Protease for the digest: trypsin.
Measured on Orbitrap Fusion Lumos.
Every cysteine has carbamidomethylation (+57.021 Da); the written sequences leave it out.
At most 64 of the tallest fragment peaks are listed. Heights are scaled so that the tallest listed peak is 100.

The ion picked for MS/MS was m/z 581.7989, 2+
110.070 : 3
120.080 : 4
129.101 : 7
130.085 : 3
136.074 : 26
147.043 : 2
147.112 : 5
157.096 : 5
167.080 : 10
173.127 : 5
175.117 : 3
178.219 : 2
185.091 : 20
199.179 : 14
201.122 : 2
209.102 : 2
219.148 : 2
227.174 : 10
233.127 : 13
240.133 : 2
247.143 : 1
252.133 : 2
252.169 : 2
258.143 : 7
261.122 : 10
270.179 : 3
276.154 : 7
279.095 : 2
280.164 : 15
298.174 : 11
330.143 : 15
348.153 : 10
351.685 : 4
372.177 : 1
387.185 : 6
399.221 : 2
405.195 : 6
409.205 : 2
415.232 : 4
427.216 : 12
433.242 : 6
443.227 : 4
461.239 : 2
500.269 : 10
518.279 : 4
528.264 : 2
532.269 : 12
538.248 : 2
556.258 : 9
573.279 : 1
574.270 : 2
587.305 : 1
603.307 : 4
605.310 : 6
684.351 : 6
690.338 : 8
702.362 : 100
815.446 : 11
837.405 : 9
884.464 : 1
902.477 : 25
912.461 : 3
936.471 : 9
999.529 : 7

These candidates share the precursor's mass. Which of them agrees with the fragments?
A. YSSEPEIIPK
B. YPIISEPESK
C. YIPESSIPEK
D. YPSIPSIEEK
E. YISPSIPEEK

YPSIPSIEEK, listed as D.

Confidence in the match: 99%
What each peak is: 147.11 (y1), 276.15 (y2), 405.20 (y3), 518.28 (y4), 605.31 (y5), 702.36 (y6), 351.69 (y6^2), 815.45 (y7), 902.48 (y8), 999.53 (y9), 500.27 (y9^2), 261.12 (b2), 348.15 (b3), 461.24 (b4), 129.10 (y1-18), 130.09 (y1-17), 258.14 (y2-18), 387.19 (y3-18), 587.31 (y5-18), 684.35 (y6-18), 399.22 (y7-18^2), 884.46 (y8-18), 330.14 (b3-18), 443.23 (b4-18), 233.13 (a2), 433.24 (a4), 157.10 (internal PS-28), 167.08 (internal PS-18), 173.13 (internal SI-28), 185.09 (internal PS), 201.12 (internal SI), 280.16 (internal PSI-18), 298.17 (internal PSI), 372.18 (internal IEE), 427.22 (internal PSIE), 556.26 (internal PSIEE), 136.07 (imm(Y))